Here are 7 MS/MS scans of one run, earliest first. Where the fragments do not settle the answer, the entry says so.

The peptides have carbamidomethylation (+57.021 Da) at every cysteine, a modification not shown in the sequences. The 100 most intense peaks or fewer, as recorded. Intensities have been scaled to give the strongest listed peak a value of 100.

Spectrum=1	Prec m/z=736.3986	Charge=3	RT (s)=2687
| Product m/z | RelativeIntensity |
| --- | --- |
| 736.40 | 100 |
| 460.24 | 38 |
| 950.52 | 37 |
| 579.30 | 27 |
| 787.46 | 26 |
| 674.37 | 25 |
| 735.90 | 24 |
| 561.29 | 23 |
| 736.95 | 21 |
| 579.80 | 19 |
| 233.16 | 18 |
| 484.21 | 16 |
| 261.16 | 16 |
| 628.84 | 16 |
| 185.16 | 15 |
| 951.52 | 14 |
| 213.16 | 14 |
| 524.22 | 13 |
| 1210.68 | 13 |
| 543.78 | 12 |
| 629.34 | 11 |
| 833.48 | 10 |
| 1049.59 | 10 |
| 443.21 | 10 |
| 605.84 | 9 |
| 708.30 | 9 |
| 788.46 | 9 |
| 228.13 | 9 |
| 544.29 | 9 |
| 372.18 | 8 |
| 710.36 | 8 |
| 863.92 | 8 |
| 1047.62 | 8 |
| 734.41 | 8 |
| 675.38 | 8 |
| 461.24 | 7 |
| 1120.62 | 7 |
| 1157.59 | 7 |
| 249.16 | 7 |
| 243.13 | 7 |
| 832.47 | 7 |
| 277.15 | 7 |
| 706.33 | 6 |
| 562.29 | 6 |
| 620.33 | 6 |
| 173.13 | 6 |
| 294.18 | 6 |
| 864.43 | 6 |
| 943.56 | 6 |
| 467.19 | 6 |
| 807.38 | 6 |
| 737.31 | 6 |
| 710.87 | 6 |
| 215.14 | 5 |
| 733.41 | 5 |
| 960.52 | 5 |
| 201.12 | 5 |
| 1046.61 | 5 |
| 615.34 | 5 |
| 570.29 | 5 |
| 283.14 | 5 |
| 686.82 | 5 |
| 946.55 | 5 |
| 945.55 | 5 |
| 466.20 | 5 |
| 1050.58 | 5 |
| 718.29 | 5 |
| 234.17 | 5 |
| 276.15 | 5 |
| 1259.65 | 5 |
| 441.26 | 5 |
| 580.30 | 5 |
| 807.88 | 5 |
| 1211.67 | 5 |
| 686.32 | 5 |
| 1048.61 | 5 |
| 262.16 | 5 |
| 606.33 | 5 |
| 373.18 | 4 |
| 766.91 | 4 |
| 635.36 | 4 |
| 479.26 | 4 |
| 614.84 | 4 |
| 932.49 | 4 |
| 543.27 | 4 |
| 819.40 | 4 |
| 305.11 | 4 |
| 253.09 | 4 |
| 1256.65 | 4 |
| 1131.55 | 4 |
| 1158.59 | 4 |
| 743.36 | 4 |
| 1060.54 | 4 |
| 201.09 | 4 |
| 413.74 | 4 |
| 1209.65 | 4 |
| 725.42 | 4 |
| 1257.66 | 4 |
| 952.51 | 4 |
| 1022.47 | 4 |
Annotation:
y4	460.24
y8	950.52
b10 2+	579.30
y7	787.46
y6	674.37
y5	561.29
b10 2+ isotope	579.80
b11 2+	628.84
y8 isotope	951.52
b9 2+	543.78
b11 2+ isotope	629.34
y9	1049.59
y4-NH3	443.21
y7 isotope	788.46
b9 2+ isotope	544.29
b12 2+	710.36
y6 isotope	675.38
y4 isotope	461.24
y10	1120.62
b10	1157.59
internal YL-CO	249.16
internal YL	277.15
y5 isotope	562.29
b11-NH3 2+	620.33
internal LT	215.14
b10-H2O 2+	570.29
y9 isotope	1050.58
y2	276.15
b13 2+	766.91
b8 2+	479.26
y5-H2O	543.27
b11	1256.65
b10 isotope	1158.59
internal EA	201.09
b7 2+	413.74
b6	725.42
b11 isotope	1257.66
Best hit: KREPLTTMEAVYLITPSEK selected as M+1
Certainty: almost certain, 99%

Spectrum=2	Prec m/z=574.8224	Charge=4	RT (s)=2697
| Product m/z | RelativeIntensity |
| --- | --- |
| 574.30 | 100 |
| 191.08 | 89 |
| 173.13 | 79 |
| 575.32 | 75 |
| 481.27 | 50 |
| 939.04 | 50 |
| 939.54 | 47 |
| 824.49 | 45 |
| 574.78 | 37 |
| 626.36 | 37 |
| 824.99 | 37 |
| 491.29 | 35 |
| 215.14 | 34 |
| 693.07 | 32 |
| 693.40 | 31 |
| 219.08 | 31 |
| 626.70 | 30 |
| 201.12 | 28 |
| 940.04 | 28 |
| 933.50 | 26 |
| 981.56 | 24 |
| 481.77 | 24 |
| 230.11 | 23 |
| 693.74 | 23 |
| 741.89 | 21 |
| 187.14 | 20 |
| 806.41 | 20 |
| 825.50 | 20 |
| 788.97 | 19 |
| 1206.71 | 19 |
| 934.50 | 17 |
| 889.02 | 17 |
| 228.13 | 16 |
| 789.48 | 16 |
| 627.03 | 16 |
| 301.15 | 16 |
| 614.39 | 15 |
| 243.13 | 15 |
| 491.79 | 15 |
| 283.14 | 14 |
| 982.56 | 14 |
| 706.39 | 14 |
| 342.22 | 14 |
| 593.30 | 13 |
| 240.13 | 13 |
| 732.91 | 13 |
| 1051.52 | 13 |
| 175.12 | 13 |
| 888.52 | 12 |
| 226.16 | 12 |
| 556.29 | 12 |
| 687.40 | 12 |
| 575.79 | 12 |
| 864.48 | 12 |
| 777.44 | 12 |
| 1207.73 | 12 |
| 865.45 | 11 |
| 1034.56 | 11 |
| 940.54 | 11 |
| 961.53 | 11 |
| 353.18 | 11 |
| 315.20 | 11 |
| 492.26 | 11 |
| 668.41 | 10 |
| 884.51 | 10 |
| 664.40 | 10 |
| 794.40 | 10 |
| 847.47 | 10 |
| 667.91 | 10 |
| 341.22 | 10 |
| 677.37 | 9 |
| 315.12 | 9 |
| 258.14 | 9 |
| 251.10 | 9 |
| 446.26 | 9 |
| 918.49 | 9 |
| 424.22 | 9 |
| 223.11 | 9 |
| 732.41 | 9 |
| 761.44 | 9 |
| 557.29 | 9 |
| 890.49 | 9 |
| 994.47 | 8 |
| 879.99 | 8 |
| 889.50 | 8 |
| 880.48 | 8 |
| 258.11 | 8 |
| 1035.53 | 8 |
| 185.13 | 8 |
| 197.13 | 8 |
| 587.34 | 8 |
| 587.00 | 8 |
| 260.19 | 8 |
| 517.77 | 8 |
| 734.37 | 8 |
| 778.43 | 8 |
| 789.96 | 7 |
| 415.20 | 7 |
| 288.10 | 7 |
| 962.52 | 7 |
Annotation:
a2	191.08
y17 2+	939.04
y17 2+ isotope	939.54
y15 2+	824.49
y17 3+	626.36
y15 2+ isotope	824.99
y9 2+	491.29
y19 3+	693.07
y19 3+ isotope	693.40
b2	219.08
y17 3+ isotope	626.70
y17 2+ 2nd isotope	940.04
y9	981.56
y19 3+ 2nd isotope	693.74
y15 2+ 2nd isotope	825.50
y14 2+	788.97
y11	1206.71
y16 2+ isotope	889.02
y14 2+ isotope	789.48
y17 3+ 2nd isotope	627.03
internal TQA	301.15
y9 2+ isotope	491.79
y9 isotope	982.56
b13 2+	706.39
y16 2+	888.52
y17 2+ 3rd isotope	940.54
y12 2+ isotope	668.41
y8	884.51
y12 2+	667.91
y2-H2O	258.14
y4	446.26
y16-NH3 2+	879.99
b3-H2O	288.10
Best hit: SMSITQAIEKPKPPEVLGLEK selected as M+1
Certainty: almost certain, 99%

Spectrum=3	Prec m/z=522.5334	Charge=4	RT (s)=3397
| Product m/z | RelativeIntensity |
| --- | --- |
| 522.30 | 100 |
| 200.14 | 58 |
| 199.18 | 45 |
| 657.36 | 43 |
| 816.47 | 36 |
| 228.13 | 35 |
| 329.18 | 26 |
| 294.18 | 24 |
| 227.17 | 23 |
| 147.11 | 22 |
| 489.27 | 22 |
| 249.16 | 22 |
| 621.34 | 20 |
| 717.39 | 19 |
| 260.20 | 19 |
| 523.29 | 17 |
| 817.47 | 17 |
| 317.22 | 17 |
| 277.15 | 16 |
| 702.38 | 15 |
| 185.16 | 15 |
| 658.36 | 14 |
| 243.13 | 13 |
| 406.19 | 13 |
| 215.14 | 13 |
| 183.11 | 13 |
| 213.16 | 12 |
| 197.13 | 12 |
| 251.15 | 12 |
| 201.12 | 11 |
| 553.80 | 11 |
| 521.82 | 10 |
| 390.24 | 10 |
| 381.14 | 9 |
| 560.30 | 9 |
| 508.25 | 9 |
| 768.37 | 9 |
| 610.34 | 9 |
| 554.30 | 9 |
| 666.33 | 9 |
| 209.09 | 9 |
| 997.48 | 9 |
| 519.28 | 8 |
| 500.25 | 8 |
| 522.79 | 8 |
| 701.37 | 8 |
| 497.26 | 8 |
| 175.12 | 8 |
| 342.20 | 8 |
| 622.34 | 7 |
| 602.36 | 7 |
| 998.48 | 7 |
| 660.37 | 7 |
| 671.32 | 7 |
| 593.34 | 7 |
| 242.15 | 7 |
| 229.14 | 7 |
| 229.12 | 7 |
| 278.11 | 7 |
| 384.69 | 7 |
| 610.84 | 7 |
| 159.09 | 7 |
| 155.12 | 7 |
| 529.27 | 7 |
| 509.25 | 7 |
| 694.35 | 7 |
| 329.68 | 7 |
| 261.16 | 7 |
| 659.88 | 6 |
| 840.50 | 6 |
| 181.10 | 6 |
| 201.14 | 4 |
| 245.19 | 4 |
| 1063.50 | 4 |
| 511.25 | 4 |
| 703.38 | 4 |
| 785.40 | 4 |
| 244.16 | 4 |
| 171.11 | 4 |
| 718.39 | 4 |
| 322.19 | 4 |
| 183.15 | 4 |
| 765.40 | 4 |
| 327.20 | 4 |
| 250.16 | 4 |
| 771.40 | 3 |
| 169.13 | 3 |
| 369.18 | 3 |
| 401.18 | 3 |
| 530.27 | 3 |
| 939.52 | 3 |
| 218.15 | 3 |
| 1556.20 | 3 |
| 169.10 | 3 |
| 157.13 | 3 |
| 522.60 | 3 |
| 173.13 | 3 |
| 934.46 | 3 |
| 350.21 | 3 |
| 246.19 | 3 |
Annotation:
y1	147.11
y13 3+	489.27
b6	621.34
y10 2+	553.80
b5	508.25
b7	768.37
y11 2+	610.34
y10 2+ isotope	554.30
y6	666.33
y9 2+	497.26
b6 isotope	622.34
y12 2+ isotope	660.37
a6	593.34
b7 2+	384.69
y11 2+ isotope	610.84
y5	529.27
b5 isotope	509.25
y12 2+	659.88
y7	765.40
y5 isotope	530.27
y17 2+	939.52
Best hit: AHELGLM[Oxidation]VLLDIVHSHASK selected as M+1
Certainty: almost certain, 98%

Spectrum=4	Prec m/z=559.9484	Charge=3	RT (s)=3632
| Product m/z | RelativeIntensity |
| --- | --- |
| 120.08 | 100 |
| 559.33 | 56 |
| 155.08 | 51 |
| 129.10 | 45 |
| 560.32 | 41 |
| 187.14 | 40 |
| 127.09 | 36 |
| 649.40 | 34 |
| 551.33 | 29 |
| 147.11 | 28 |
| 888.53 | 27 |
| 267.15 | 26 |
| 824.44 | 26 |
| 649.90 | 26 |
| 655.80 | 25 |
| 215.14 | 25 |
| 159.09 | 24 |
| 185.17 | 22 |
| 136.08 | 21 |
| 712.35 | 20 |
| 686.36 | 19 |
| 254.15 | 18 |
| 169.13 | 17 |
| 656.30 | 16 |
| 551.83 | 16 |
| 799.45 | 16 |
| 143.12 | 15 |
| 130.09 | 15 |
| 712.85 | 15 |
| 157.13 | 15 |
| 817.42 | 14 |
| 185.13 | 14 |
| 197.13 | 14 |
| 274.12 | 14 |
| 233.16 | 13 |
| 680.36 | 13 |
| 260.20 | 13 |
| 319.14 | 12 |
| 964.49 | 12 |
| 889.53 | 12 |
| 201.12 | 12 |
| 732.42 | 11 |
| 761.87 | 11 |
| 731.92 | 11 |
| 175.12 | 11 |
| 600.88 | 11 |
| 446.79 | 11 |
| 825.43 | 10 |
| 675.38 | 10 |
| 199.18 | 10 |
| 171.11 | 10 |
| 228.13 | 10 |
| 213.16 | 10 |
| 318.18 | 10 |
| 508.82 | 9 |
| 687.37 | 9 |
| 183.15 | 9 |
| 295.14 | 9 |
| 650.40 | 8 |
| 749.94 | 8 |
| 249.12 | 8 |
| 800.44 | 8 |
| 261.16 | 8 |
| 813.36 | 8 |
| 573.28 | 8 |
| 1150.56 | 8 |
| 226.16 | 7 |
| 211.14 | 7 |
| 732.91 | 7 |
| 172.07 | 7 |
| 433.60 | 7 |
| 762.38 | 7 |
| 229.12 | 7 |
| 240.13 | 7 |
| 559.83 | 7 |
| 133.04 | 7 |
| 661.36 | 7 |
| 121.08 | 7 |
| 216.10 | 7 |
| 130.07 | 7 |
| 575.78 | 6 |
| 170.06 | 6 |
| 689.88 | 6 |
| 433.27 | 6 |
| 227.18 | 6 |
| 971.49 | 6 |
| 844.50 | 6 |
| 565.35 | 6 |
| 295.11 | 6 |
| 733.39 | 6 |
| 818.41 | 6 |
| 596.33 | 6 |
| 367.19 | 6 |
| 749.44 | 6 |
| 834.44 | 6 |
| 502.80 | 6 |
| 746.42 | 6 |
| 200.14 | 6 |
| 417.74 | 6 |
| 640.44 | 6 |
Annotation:
imm F	120.08
b2	155.08
y1-H2O	129.10
a2	127.09
y1	147.11
y10 2+	655.80
imm W	159.09
imm Y	136.08
y11 2+	712.35
b3	254.15
y10 2+ isotope	656.30
y1-NH3	130.09
y11 2+ isotope	712.85
y7	817.42
y6	680.36
y8	964.49
y12 2+	761.87
y9	1150.56
a3	226.16
y12 2+ isotope	762.38
imm C(cam)	133.04
imm F isotope	121.08
y9 2+	575.78
y3	367.19
Best hit: GPVLCWFHAIEGYK selected as M+1
Certainty: almost certain, 99%

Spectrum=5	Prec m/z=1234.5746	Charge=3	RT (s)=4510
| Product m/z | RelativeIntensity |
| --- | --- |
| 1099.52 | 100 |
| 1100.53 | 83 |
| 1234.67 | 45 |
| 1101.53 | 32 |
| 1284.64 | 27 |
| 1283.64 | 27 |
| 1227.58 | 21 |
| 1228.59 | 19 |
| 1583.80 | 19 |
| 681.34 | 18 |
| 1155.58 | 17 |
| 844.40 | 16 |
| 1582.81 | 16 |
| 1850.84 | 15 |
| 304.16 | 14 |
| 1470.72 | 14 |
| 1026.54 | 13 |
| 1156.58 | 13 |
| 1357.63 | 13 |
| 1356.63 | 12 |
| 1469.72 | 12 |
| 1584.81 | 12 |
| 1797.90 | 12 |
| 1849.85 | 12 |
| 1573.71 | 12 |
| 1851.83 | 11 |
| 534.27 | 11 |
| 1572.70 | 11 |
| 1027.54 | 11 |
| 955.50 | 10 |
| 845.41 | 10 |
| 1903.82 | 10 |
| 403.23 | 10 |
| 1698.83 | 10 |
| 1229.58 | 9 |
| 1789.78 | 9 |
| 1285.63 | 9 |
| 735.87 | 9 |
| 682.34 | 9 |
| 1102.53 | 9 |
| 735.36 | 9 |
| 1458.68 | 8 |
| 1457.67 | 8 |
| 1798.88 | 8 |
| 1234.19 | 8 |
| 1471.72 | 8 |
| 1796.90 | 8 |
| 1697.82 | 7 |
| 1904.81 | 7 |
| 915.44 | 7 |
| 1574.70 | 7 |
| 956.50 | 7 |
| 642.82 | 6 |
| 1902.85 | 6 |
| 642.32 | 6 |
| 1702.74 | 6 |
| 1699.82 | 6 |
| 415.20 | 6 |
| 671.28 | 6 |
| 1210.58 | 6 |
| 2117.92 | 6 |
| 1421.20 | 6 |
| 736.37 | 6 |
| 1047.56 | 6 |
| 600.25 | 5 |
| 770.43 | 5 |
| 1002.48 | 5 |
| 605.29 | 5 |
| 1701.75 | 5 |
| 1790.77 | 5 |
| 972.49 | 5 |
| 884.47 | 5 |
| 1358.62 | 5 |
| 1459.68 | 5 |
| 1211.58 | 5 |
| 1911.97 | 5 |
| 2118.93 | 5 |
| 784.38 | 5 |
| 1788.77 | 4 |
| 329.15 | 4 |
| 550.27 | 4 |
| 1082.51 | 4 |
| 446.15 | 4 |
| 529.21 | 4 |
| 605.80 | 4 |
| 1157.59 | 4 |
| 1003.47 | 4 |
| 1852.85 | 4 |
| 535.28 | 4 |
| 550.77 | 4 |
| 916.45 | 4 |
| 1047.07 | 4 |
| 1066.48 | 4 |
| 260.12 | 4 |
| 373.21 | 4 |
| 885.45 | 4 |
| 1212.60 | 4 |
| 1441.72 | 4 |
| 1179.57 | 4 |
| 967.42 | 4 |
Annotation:
y9	1099.52
y9 isotope	1100.53
y9 2nd isotope	1101.53
b12 isotope	1284.64
b12	1283.64
y10	1227.58
y10 isotope	1228.59
b14 isotope	1583.80
y5	681.34
b11	1155.58
y6	844.40
b14	1582.81
y2	304.16
b13 isotope	1470.72
b10	1026.54
b11 isotope	1156.58
y11 isotope	1357.63
y11	1356.63
b13	1469.72
b14 2nd isotope	1584.81
b16 isotope	1797.90
precursor 2+	1849.85
y13 isotope	1573.71
y4	534.27
y13	1572.70
b9	955.50
y6 isotope	845.41
y3	403.23
b15 isotope	1698.83
y10 2nd isotope	1229.58
b12 2nd isotope	1285.63
b13 2+ isotope	735.87
y5 isotope	682.34
y9 3rd isotope	1102.53
b13 2+	735.36
y12 isotope	1458.68
y12	1457.67
b13 2nd isotope	1471.72
b16	1796.90
b15	1697.82
y7	915.44
b9 isotope	956.50
b12 2+ isotope	642.82
y16	1902.85
b12 2+	642.32
y14 isotope	1702.74
b15 2nd isotope	1699.82
internal WID	415.20
b13 2+ 2nd isotope	736.37
b7	770.43
y8	1002.48
y10-H2O 2+	605.29
y14	1701.75
b8	884.47
y12 2nd isotope	1459.68
y15	1788.77
internal AEQ	329.15
y9 2+	550.27
y9-NH3	1082.51
internal NSED	446.15
y10-H2O 2+ isotope	605.80
b11 2nd isotope	1157.59
y4 isotope	535.28
y9 2+ isotope	550.77
y7 isotope	916.45
b3	260.12
b4	373.21
a13	1441.72
Best hit: TSAIFLHNAAEQWIDVNSEDTEQPSAYFMVER selected as M+3
Certainty: more likely than not, 75%
Could also be: TSAIFLHNAAEQWIDVN[Deamidated]SEDTEQPSAYFMVER selected as M+2 (less likely, 25%)
Deamidation and a 13C precursor both add about 1 Da.

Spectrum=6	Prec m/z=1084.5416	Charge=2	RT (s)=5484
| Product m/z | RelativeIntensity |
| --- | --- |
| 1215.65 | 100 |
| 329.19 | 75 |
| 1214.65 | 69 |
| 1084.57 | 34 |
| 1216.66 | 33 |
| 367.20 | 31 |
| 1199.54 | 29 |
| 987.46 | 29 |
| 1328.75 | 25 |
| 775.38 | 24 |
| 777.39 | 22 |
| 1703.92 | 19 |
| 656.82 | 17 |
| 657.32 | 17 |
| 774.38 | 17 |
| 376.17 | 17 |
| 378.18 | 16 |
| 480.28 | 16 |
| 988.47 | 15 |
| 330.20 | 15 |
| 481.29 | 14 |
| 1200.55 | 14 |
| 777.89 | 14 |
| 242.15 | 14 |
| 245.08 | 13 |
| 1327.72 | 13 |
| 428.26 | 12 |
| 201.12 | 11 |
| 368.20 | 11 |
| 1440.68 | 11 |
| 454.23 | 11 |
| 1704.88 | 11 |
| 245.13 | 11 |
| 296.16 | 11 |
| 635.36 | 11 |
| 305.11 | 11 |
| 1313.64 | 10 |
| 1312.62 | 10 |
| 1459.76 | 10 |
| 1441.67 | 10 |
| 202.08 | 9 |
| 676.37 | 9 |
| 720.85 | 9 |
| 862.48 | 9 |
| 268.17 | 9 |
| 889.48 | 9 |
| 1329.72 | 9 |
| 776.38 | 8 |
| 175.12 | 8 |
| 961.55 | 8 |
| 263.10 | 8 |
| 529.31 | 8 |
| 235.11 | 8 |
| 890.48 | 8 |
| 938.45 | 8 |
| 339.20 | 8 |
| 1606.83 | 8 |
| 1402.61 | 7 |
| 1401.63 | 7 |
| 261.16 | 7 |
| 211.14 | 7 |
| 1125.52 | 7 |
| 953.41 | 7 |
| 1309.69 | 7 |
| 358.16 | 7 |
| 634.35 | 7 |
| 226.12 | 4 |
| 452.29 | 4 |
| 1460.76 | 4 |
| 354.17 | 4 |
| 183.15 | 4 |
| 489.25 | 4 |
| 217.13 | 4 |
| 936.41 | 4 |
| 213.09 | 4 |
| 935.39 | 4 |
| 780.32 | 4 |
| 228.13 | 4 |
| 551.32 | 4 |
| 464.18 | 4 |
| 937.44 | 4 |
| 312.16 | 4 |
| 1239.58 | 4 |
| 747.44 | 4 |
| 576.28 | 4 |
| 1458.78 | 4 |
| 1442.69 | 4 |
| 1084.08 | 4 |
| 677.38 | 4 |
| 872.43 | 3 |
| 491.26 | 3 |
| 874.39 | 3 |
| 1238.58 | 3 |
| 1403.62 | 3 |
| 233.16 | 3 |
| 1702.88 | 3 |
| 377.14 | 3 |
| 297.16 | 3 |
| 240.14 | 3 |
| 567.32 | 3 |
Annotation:
y11 isotope	1215.65
y3	329.19
y11	1214.65
y11 2nd isotope	1216.66
internal PFM	376.17
y3 isotope	330.20
y12	1327.72
y4	428.26
y6	676.37
y8	889.48
y1	175.12
b2	263.10
y5	529.31
a2	235.11
y8 isotope	890.48
internal PFML	489.25
b8-NH3	935.39
b4	464.18
y13	1458.78
y6 isotope	677.38
y15	1702.88
b3	377.14
Best hit: DFNSPFMLPIDNVFTVPGR selected as M+2
Certainty: almost certain, 99%

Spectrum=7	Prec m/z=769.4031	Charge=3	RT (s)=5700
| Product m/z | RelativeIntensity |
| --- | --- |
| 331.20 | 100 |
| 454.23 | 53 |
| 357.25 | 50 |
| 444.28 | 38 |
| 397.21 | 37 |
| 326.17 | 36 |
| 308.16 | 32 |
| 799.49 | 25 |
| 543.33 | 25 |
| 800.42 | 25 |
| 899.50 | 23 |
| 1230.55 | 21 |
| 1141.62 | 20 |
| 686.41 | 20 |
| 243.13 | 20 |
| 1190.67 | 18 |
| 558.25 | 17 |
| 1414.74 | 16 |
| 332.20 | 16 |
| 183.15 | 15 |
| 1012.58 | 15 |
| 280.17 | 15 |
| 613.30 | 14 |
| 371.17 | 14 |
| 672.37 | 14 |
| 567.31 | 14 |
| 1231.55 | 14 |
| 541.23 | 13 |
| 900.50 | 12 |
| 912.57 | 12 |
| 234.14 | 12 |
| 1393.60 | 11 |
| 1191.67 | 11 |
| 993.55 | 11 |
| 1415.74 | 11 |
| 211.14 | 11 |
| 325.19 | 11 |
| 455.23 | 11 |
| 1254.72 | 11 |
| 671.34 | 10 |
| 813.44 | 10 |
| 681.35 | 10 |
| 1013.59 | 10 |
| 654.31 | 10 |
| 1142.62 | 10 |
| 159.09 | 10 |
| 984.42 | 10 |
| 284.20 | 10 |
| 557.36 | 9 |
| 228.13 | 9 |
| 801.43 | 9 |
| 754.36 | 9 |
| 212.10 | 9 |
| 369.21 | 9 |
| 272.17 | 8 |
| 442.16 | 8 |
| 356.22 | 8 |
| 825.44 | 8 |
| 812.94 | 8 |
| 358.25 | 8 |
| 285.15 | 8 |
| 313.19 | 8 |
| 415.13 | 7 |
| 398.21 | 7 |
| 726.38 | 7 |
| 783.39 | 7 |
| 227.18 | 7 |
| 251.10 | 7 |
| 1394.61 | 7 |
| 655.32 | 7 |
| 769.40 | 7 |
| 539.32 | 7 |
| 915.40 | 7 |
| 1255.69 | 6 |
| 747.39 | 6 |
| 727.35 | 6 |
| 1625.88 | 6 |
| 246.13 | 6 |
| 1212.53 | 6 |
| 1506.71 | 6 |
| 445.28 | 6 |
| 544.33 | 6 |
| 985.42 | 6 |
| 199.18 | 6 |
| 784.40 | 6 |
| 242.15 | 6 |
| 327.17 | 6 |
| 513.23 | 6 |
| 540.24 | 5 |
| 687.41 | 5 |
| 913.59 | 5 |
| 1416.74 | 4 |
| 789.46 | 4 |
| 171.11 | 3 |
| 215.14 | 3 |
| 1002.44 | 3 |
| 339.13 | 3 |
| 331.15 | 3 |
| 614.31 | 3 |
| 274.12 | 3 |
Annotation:
y3	331.20
y4	444.28
y7	799.49
b12	1230.55
y6	686.41
y10	1190.67
b6	558.25
y3 isotope	332.20
b12 isotope	1231.55
b6-NH3	541.23
y8	912.57
y2	234.14
b13	1393.60
y10 isotope	1191.67
b7	671.34
b7-NH3	654.31
b10-H2O	984.42
y5	557.36
b5-NH3	442.16
internal LLE	356.22
y3-H2O	313.19
y20 3+	726.38
b13 isotope	1394.61
b7-NH3 isotope	655.32
b9	915.40
b12-H2O	1212.53
b14	1506.71
y4 isotope	445.28
b10-H2O isotope	985.42
b6-H2O	540.24
y6 isotope	687.41
b10	1002.44
Best hit: QAGSDVLEDSIDYLLELLPSK selected as M+1
Certainty: almost certain, 99%

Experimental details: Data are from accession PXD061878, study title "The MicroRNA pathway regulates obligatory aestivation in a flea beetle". The specimen is from Psylliodes chrysocephalus. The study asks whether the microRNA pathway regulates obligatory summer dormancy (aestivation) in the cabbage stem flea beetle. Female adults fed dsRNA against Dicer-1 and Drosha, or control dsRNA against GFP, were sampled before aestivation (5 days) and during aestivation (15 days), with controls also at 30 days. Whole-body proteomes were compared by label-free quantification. Experimental condition: material: whole body, adult females (pool of 4). The enzyme used for digestion was trypsin. Acquisition details: instrument Q Exactive, fragmentation HCD.